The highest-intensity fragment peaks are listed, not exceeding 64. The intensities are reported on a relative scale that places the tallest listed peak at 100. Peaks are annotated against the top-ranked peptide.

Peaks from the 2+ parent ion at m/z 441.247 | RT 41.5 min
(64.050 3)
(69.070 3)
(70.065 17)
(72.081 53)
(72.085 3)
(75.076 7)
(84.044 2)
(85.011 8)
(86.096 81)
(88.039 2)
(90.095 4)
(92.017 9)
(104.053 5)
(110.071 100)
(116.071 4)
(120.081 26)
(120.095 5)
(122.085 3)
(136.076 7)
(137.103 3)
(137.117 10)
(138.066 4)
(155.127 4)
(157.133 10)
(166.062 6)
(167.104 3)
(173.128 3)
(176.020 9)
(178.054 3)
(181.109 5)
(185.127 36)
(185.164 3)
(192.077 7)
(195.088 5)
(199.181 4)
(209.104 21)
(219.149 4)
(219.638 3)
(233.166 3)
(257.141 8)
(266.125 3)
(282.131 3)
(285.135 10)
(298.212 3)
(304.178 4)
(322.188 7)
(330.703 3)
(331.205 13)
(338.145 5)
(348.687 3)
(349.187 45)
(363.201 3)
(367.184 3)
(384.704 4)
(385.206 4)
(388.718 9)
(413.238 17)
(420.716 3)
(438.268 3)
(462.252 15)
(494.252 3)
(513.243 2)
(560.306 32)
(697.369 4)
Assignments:
86.096	immonium L/I
88.039	immonium D
110.071	immonium H
120.081	immonium F
157.133	a2
181.109	internal AH-CO
185.127	b2
209.104	internal AH
257.141	internal HF-CO
285.135	internal HF
304.178	b3-H2O
322.188	b3
349.187	b6 2+
384.704	y6 2+
413.238	y3
513.243	internal HFLD
560.306	y4
697.369	b6
First choice: IAHFLDR(+10)
Estimated probability: 0.95
Modified residues: a heavy SILAC label on R7
Elemental formula: C34[13C]6H62N8[15N]4O10
Matched intensity: 59%
Cleavages seen: 5 of 6
Protein: Eukaryotic translation initiation factor 3 subunit E (EIF3E, P60228)

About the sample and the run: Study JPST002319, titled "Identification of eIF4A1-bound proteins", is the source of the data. The sample was sourced from Homo sapiens. Sample details: strain: HEK293; material: cells; extract: streptavidin pulldown; silac mix: light naive cells vs heavy SBP-tagged eIF4A1-expressing cells. Digestion protease: trypsin. What were the spectra measured on? Q Exactive.